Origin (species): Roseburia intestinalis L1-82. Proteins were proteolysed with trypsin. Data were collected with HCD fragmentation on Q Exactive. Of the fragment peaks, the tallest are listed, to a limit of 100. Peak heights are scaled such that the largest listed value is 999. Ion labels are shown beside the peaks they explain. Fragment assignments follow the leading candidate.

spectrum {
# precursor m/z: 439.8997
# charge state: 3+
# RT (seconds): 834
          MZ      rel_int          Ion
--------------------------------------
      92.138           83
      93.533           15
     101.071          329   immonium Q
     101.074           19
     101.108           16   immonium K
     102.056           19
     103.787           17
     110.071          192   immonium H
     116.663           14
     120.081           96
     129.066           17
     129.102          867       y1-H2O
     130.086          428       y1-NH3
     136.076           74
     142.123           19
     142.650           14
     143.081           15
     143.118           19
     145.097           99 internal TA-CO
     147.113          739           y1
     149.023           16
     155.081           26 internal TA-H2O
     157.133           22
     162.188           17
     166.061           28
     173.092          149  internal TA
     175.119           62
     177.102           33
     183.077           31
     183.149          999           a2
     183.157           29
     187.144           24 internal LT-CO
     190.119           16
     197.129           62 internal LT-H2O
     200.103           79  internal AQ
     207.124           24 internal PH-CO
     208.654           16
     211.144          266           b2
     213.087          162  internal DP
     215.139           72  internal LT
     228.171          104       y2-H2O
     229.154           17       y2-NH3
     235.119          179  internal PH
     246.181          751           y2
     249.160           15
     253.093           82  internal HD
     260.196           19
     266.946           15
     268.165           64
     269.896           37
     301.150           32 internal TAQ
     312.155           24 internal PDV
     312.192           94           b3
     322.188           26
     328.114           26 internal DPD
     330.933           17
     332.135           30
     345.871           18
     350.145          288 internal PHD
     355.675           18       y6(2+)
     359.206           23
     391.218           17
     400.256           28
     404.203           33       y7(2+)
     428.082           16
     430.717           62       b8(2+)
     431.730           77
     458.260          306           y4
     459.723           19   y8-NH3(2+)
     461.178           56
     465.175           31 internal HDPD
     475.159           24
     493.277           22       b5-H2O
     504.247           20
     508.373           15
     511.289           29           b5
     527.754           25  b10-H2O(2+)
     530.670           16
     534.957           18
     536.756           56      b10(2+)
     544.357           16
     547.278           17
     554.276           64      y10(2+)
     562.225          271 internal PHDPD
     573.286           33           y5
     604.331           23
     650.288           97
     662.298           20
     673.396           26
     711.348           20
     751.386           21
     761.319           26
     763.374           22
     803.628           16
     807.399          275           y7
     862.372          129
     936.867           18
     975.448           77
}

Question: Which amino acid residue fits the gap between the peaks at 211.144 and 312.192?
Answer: For a gap of 101.048, the match is threonine (T), with residue mass 101.048.

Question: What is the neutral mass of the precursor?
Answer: The expression (m/z − 1.00728) × 3 evaluates to 1316.677 Da.

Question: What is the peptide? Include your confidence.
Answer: PLTAQPHDPDVK
Estimated probability: 99%
Runners-up: none found

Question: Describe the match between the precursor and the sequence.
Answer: Referenced to the computed m/z of 439.8981, the error is +3.6 ppm.

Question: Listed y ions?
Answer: y1, y2, y4, y5, y6, y7 and y10.

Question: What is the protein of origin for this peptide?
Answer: Methylglyoxal synthase (mgsA, C7G800), residues 97 to 108; the same sequence is also encoded elsewhere (other genes: 1).

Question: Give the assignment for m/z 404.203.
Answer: Identity of m/z 404.203: y7(2+) - the last 7 residues (PHDPDVK), charge 2+.